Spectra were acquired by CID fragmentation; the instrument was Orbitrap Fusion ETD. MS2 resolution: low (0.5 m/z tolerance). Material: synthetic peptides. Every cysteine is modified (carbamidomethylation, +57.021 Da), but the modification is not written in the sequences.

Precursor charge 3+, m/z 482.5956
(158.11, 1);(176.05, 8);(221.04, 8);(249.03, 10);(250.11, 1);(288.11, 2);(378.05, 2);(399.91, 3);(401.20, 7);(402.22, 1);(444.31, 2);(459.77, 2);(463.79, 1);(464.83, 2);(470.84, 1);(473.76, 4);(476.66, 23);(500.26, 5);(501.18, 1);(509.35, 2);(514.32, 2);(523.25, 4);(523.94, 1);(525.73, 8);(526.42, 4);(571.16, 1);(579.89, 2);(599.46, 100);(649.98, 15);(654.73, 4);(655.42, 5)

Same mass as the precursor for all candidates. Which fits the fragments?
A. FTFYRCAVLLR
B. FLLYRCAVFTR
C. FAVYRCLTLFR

Final answer: A, FTFYRCAVLLR. b and y ions that find a matching peak: 12 for A, 1 for B and 1 for C.

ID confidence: near certain
Fragment assignments:
- 221.04: a2+
- 249.03: b2+
- 378.05: b3-H2O+
- 401.20: y3+
- 402.22: y3+ 13C
- 444.31: y7++
- 464.83: b7-H2O++
- 473.76: b7++
- 476.66: parent-H2O+++
- 500.26: y4+
- 501.18: y4+ 13C
- 523.25: b8++
- 525.73: y8++
- 579.89: b9++
- 599.46: y9++
- 649.98: y10++